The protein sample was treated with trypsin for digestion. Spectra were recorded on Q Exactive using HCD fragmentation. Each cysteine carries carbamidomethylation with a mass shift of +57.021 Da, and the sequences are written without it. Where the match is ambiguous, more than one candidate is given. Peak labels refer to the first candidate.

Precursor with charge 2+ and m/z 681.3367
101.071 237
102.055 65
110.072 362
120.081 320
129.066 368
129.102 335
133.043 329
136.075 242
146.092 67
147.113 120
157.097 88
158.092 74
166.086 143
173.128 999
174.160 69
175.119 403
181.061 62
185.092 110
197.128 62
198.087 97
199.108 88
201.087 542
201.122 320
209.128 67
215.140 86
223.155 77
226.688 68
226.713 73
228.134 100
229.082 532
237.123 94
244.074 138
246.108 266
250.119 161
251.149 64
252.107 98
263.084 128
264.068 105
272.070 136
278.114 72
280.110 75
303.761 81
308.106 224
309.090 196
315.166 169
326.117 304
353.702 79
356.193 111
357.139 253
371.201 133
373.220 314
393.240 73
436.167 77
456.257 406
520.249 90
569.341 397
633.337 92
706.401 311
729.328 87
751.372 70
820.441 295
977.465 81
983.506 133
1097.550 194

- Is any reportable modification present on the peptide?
  Yes, namely oxidation on M8.

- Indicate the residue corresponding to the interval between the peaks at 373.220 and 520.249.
  It works out to 147.029, which fits methionine (M) with oxidation (residue mass 147.035).

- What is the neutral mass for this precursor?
  With 1.00728 as the proton mass, (m/z − 1.00728) × 2 = 1360.659 Da.

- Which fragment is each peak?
  175.119: y1 +R
373.220: y3 +PT
520.249: y4 +M(ox)
633.337: y5 +L
201.122: b2 +SL
315.166: b3 +N
729.328: b6 +YNH
158.092: y1-17
356.193: y3-17
456.257: y4-64
569.341: y5-64
706.401: y6-64
820.441: y7-64
983.506: y8-64
1097.550: y9-64
173.128: a2
110.072: H immonium
136.075: Y immonium

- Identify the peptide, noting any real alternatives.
  1. SLNYNHLM(ox)PTR	very strong

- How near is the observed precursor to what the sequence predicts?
  +2.3 ppm, based on a calculated m/z of 681.3352.

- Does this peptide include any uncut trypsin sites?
  Missed sites: 0.